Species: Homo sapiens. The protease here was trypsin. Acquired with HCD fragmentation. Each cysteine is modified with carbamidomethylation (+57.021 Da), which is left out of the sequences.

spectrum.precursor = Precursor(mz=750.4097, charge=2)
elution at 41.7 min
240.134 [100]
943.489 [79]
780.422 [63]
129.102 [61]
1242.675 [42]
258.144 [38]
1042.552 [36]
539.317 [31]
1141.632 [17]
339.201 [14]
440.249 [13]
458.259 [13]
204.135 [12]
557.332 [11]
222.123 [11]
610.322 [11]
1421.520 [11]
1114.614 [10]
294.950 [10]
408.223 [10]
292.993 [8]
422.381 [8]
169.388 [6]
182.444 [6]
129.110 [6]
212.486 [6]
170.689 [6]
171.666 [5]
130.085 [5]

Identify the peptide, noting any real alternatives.
1. EKTVVYGITTGFGK | 99%

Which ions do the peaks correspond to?
m/z 240.134: b2-18
m/z 943.489: y9
m/z 780.422: y8
m/z 129.102: y1-18
m/z 1242.675: y12
m/z 258.144: b2
m/z 1042.552: y10
m/z 539.317: b5-18
m/z 1141.632: y11
m/z 440.249: b4-18
m/z 458.259: b4
m/z 204.135: y2
m/z 557.332: b5
m/z 610.322: y6
m/z 408.223: y4
m/z 130.085: y1-17

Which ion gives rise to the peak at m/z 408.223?
The signal at m/z 408.223 corresponds to y4, namely the last 4 residues (GFGK), charge 1+.

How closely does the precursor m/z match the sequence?
A theoretical m/z of 750.4088 puts the error at +1.1 ppm.

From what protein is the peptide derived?
Histidine ammonia-lyase (HAL, P42357), residues 159 to 172.